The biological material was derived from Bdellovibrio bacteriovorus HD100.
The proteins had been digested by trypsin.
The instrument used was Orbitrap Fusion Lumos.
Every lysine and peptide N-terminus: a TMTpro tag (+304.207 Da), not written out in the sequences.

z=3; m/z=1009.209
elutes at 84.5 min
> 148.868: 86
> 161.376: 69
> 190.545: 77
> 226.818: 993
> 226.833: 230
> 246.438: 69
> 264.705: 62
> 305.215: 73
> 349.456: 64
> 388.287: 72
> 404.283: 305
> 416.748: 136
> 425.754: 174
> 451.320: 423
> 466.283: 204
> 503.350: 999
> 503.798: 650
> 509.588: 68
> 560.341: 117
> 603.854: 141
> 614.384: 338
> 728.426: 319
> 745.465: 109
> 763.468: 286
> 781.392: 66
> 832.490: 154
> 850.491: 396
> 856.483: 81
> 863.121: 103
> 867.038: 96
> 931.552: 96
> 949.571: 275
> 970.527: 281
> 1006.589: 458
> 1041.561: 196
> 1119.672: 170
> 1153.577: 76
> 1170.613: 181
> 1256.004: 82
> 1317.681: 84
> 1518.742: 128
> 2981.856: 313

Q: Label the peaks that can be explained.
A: {"b2": 503.350, "b7": 1006.589, "y1": 451.320, "b5": 850.491, "y2": 614.384, "y3": 728.426, "b1": 404.283, "b4": 763.468, "y5": 970.527, "b6": 949.571, "y6": 1041.561, "y7": 1170.613, "b8": 1119.672, "b5-H2O": 832.490, "y10": 1518.742, "b4-H2O": 745.465, "b6-H2O": 931.552, "y8": 1317.681, "y4": 856.483, "y7-NH3": 1153.577, "cleaved tag": 305.215}

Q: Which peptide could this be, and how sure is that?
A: VVPYSVGISTSLSNFEANQNYK
Reliability: high
Lower-ranked matches: none

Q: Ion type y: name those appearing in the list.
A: y1, y2, y3, y4, y5, y6, y7, y8 and y10.

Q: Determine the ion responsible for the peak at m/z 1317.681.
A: Identity of m/z 1317.681: y8 - the last 8 residues (FEANQNYK), charge 1+.

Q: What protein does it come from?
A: Isoleucine--tRNA ligase (ileS, Q6MKX0), residues 186 to 207.